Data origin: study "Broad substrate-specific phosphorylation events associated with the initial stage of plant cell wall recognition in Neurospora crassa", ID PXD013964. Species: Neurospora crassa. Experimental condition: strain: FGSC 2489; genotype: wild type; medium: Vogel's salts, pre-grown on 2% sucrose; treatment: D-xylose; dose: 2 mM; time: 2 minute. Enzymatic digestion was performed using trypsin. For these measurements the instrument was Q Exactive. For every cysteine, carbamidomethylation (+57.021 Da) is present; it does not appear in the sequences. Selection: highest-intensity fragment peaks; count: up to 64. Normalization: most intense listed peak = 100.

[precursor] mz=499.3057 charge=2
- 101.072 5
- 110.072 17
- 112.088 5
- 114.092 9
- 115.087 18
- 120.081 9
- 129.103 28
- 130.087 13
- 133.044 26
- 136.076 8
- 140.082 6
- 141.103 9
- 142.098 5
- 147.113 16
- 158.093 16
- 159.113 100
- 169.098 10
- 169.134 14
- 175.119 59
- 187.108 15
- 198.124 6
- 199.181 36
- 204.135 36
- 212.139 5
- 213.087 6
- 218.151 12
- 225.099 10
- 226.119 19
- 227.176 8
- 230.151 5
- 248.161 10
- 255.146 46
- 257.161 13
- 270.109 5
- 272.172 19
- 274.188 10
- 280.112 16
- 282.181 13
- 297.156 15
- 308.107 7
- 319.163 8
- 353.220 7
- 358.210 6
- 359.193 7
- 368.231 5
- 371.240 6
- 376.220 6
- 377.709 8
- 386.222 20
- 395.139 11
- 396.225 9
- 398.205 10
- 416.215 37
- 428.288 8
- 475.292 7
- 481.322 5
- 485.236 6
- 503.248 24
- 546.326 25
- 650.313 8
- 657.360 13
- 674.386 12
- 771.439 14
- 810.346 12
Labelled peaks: y_1 +K 147.11 | y_2 +T 248.16 | y_3 +Q 376.22 | y_4 +V 475.29 | y_5 +A 546.33 | y_6 +Q 674.39 | y_7 +P 771.44 | y_7(2+) 386.22 | b_2 +LL 227.18 | y_1-18 129.10 | y_1-17 130.09 | y_2-18 230.15 | y_3-18 358.21 | y_3-17 359.19 | y_6-17 657.36 | y_7-17(2+) 377.71 | a_2 199.18 | int. PQA 297.16 | int. PQAV 396.23 | Imm-Q 101.07
Likeliest peptide: LLPQAVQTK, probability 99%
Mods: none; Matched intensity: 27%; Backbone bonds with an ion: 7 of 8; Taxon: Neurospora crassa; Order not fixed by the main ion series: none